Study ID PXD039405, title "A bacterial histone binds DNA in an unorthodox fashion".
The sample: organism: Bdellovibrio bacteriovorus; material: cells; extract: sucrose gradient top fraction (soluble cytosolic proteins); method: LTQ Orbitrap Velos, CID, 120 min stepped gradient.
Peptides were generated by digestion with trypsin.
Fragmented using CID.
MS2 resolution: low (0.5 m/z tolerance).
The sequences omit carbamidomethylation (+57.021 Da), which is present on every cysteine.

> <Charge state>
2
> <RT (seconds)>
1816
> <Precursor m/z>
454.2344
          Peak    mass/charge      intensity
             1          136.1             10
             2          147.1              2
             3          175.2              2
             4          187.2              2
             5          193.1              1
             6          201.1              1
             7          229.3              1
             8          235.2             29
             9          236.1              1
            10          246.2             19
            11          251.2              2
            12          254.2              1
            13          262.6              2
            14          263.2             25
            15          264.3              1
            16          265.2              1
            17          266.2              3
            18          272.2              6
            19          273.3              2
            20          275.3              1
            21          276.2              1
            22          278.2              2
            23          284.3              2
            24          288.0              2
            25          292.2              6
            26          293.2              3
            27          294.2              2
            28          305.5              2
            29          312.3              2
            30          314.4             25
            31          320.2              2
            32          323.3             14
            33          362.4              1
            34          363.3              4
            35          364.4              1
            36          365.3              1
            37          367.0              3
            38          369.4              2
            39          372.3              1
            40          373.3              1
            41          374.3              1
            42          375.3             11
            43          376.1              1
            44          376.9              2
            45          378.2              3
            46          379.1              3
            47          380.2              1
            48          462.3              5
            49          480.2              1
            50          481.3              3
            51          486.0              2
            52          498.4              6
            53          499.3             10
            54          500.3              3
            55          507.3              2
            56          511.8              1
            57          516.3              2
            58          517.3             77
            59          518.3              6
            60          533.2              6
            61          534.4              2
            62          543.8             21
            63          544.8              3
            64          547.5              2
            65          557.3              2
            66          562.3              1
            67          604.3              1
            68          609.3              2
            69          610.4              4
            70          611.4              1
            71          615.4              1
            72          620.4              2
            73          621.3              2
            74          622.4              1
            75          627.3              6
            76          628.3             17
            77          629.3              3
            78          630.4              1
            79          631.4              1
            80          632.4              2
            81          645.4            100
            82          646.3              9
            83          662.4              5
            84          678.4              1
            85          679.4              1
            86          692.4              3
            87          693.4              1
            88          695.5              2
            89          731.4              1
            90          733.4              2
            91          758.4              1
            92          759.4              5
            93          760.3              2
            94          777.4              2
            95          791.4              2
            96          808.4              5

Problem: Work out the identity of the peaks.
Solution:
ion	m/z
immonium Y	136.1
y1	175.2
a2	235.2
y2	246.2
b2	263.2
y6-H2O(2+)	314.4
y6(2+)	323.3
a3	363.3
y3	375.3
y3 iso1	376.1
b4	462.3
y5-H2O	499.3
b5-NH3	516.3
y5	517.3
y5 iso1	518.3
b5	533.2
b5 iso1	534.4
y6-H2O	627.3
y6-NH3	628.3
y6-NH3 iso1	629.3
y6	645.4
y6 iso1	646.3
b6	662.4
y7	808.4

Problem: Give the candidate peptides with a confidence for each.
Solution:
1) VYQAAEAR, 0.99